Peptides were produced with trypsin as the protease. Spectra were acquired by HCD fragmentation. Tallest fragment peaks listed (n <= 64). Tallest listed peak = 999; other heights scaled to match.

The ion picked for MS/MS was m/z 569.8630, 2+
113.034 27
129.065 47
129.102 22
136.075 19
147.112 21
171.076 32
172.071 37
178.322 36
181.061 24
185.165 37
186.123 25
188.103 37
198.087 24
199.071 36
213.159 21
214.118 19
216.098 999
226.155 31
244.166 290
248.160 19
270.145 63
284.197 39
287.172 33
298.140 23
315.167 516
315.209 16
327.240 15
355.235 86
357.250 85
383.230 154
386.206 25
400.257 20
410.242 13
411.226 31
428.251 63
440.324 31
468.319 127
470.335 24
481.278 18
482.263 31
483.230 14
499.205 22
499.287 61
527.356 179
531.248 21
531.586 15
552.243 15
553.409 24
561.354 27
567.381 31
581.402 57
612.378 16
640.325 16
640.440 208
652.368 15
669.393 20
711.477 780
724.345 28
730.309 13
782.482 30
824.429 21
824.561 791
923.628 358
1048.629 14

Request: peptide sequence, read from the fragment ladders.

Neutral precursor mass: 1137.711 Da, from m/z 569.8630 at charge 2+.

y series read C-terminus first; origin at water plus a proton (19.018):
y1 147.112: +128.094 = K
y2 244.166: +97.054 = P
y3 357.250: +113.084 = L/I
y4 470.335: +113.085 = L/I
y5 527.356: +57.021 = G
y6 640.440: +113.084 = L/I
y7 711.477: +71.037 = A
y8 824.561: +113.084 = L/I
y9 923.628: +99.067 = V
From the last y ion up to MH+: 215.09 = possibly N + T, or Q + S

b ions read from the N-terminal end; the starting point is a proton (1.007):
b2 216.098: +215.091 = possibly N + T, or Q + S
b3 315.167: +99.069 = V
b4 428.251: +113.084 = L/I
b5 499.287: +71.036 = A
b6 612.378: +113.091 = L/I
b7 669.393: +57.015 = G
b8 782.482: +113.089 = L/I
Interval from the last b ion to the full peptide (MH+ less H2O): 338.23 = an open gap

Putting the steps together: [215.091 Da]VLALGLLPK. This is not a full sequence. Leu and Ile weigh the same, so both are written L.

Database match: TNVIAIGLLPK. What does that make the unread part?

TN weighs 215.091, for the gap of 215.091.
Peptide mass: 1137.712 Da (calculated).

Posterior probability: 0.99
Ion assignments: 216.098 -> b2 | 824.561 -> y8 | 711.477 -> y7 | 315.167 -> b3 | 923.628 -> y9 | 244.166 -> y2 | 640.440 -> y6 | 527.356 -> y5 | 355.235 -> int. IAIG | 357.250 -> y3 | 428.251 -> b4 | 499.287 -> b5 | 284.197 -> int. VIA | 188.103 -> a2 | 185.165 -> int. VI-CO | 199.071 -> b2-NH3 | 287.172 -> a3 | 411.226 -> b4-NH3 | 482.263 -> b5-NH3 | 226.155 -> y2-H2O | 782.482 -> b8 | 561.354 -> parent-NH3^2 | 186.123 -> int. NV-CO | 470.335 -> y4 | 198.087 -> b2-H2O | 298.140 -> b3-NH3 | 129.102 -> y1-H2O | 147.112 -> y1 | 213.159 -> int. VI | 669.393 -> b7 | 400.257 -> a4 | 214.118 -> int. NV | 481.278 -> b5-H2O | 612.378 -> b6 | 652.368 -> b7-NH3 | 410.242 -> b4-H2O